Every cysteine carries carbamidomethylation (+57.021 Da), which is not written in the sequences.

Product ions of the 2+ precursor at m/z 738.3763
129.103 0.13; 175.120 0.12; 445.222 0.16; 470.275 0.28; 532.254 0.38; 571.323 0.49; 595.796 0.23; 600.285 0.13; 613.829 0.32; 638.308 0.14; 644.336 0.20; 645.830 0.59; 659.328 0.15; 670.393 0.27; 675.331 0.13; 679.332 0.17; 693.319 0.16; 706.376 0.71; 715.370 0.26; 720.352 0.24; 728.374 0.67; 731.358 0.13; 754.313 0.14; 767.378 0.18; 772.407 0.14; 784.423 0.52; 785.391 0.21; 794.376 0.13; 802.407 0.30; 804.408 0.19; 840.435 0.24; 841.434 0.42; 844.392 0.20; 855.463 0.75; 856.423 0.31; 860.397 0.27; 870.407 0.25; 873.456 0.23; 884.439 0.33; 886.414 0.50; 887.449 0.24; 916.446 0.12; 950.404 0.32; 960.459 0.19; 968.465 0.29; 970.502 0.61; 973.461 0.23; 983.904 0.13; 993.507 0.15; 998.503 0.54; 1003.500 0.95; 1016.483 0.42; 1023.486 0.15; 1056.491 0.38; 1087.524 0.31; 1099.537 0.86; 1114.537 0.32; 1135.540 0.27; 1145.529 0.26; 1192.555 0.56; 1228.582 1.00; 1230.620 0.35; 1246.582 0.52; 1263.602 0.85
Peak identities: y7 644.336 | y8 +A 715.370 | y9 +S 802.407 | y12 +GEF 1135.540 | y13 +G 1192.555 | y14 +A 1263.602 | y1-H2O 129.103 | y9-NH3 785.391 | y14-NH3 1246.582
Proposed peptides:
* IVAGGEFSAGASGPQK, probable, 90%
Formula: C64H102N18O22
Theoretical neutral mass: 1474.7416 Da
Explained intensity: 15%
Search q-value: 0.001
Residues the ladder does not order: I1-V2, G5-F7, G10-K16

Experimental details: The study covers Homo sapiens and Toxoplasma gondii RH. Infected human fibroblasts were lysed in cell lysis buffer. Proteins were stacked on a NuPAGE gel and digested in-gel with trypsin. NanoLC-MS/MS used a 200 cm µPAC column, a 360-min gradient and a Q Exactive HF. Sample details: strain: RH AP2XII-1 mAID / AP2XI-2 mAID; material: infected human foreskin fibroblast cells; genotype: AP2XII-1 and AP2XI-2 conditional double knockdown (auxin-inducible degron); treatment: indole-3-acetic acid (AP2 depletion); time: 48 h; medium: DMEM with 10% fetal bovine serum. Digestion protease: trypsin. Spectra were acquired on Q Exactive HF.